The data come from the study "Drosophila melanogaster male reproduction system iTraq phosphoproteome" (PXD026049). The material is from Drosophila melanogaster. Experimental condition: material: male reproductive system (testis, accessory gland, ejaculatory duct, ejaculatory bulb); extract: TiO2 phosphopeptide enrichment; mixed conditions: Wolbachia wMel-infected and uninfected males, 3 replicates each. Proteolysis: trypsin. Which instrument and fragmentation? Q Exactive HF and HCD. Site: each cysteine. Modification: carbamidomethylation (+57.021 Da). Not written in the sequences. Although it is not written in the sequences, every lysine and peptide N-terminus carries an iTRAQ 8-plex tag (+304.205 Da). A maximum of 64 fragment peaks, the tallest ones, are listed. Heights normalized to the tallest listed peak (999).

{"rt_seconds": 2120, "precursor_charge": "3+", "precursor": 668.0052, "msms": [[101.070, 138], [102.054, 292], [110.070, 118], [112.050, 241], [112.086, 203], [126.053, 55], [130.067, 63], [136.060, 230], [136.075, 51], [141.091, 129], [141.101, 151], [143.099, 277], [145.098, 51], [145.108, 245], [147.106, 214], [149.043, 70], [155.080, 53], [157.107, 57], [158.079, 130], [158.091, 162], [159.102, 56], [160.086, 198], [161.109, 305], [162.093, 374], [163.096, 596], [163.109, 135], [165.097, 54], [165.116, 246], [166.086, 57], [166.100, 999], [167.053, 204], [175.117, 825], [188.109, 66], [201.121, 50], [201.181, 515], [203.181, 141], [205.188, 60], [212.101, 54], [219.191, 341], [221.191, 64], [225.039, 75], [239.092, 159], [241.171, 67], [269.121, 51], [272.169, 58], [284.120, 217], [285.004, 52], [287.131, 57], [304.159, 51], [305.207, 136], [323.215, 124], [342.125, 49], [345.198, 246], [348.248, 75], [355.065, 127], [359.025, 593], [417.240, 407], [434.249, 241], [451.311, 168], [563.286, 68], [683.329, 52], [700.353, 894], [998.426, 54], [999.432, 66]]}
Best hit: EELREPEDPADIER
Conf.: 90%
Modified residues: only the fixed ones | Molecular formula: C77[13C]7H136N23[15N]O32 | Calculated mass: 2000.9958 Da | Precursor error: -1.0 ppm | Share of listed intensity explained: 30% | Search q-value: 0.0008 | Observed mass: 2000.994 Da | Order not fixed by the main ion series: L3-D8, P9-D11
What each peak is: 102.054 imm. E | 112.086 imm. R-NH3 | 157.107 y1-H2O | 158.091 y1-NH3 | 175.117 y1 | 284.120 int(DPA) | 287.131 y2-NH3 | 304.159 y2 | 305.207 tag ion | 342.125 int(PED) | 417.240 y3 | 434.249 b1 | 563.286 b2 | 683.329 y6-NH3 | 700.353 y6